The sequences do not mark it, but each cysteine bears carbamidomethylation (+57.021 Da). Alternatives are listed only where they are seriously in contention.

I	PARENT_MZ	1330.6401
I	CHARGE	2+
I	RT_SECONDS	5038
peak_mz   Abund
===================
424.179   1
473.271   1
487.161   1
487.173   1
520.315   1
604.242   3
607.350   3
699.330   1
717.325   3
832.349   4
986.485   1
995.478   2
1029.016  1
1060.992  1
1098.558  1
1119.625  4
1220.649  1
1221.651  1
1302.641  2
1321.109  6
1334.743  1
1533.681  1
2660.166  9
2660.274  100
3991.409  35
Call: DGCTAVIDTGSSYITGPASSISILM[+15.9949]K
Probability correct: 90%
Other candidates: nothing close
Mods: oxidation on M25 | Share of listed intensity explained: 66% | Backbone bonds with an ion: 7 of 25 | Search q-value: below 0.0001 | Observed mass: 2659.266 Da
Peak identities: 487.161 is b5-H2O; 520.315 is y4; 604.242 is b6; 607.350 is y5; 717.325 is b7; 832.349 is b8; 1029.016 is y20++; 1119.625 is y11; 1220.649 is y12; 1221.651 is y12 13C; 2660.274 is precursor

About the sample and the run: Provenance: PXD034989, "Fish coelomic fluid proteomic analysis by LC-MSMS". The sample was digested using trypsin. Source instrument: timsTOF Pro.